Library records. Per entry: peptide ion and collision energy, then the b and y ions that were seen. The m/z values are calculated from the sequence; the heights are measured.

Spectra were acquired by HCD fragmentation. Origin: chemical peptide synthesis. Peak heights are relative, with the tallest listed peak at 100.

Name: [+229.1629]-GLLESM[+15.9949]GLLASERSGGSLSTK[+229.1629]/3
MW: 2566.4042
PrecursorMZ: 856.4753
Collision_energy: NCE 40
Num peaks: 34
287.192 64 b1
376.276 66 y1
400.276 100 b2
477.323 38 y2
483.277 1 y8++
513.360 84 b3
561.327 32 y9++
564.355 46 y3
625.849 18 y10++
642.402 83 b4
669.365 10 y11++
677.440 20 y4
704.883 14 y12++
729.434 38 b5
761.425 12 y13++
764.472 14 y5
801.940 2 b13++
817.967 8 y14++
821.493 19 y6
845.456 11 b14++
846.478 29 y15++
873.966 9 b15++
876.470 6 b6
878.514 36 y7
933.491 20 b7
963.512 6 y17++
965.547 50 y8
1046.575 10 b8
1121.648 5 y9
1159.659 12 b9
1337.722 6 y11
1408.759 9 y12
1521.843 6 y13
1691.949 4 y15

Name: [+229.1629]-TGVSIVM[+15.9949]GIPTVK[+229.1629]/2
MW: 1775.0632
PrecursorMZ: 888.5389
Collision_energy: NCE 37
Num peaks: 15
331.218 9 b1
376.276 34 y1
388.239 13 b2
475.344 14 y2
487.308 23 b3
574.340 34 b4
576.392 3 y3
673.445 100 y4
687.424 31 b5
786.492 28 b6
843.550 13 y6
933.528 4 b7
990.549 10 b8
1089.654 2 y8
1103.633 7 b9

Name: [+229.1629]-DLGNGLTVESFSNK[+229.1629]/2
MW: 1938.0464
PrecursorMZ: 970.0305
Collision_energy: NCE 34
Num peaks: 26
345.197 100 b1
376.276 50 y1
458.281 48 b2
490.319 29 y2
515.303 32 b3
577.351 55 y3
629.346 40 b4
686.367 45 b5
724.419 31 y4
799.451 57 b6
811.451 67 y5
900.499 44 b7
940.494 65 y6
999.567 30 b8
1039.562 32 y7
1128.610 42 b9
1140.610 53 y8
1215.642 17 b10
1253.694 10 y9
1310.715 23 y10
1362.710 9 b11
1424.758 11 y11
1449.742 6 b12
1481.780 19 y12
1563.785 5 b13
1594.864 10 y13

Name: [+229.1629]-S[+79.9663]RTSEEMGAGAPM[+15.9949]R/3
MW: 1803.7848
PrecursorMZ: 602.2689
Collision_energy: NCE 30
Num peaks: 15
175.119 56 y1
277.138 9 b2++
419.207 27 y3
435.700 29 b5++
500.221 100 b6++
547.266 65 y5
565.741 82 b7++
594.252 58 b8++
618.303 27 y6
629.770 49 b9++
658.281 51 b10++
675.324 72 y7
693.800 67 b11++
806.365 31 y8
935.407 11 y9

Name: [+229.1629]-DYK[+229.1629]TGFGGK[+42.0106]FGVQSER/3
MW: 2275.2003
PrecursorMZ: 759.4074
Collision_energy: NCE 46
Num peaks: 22
175.119 89 y1
304.162 14 y2
345.197 100 b1
391.194 15 y3
433.263 4 b3++
508.260 19 b2
512.297 8 b5++
519.252 10 y4
585.832 6 b6++
614.342 11 b7++
618.321 6 y5
642.853 14 b8++
675.342 19 y6
727.906 15 b9++
801.440 3 b10++
822.410 8 y7
1049.537 5 y9
1106.559 7 y10
1227.677 3 b7
1253.627 3 y11
1310.649 6 y12
1411.696 3 y13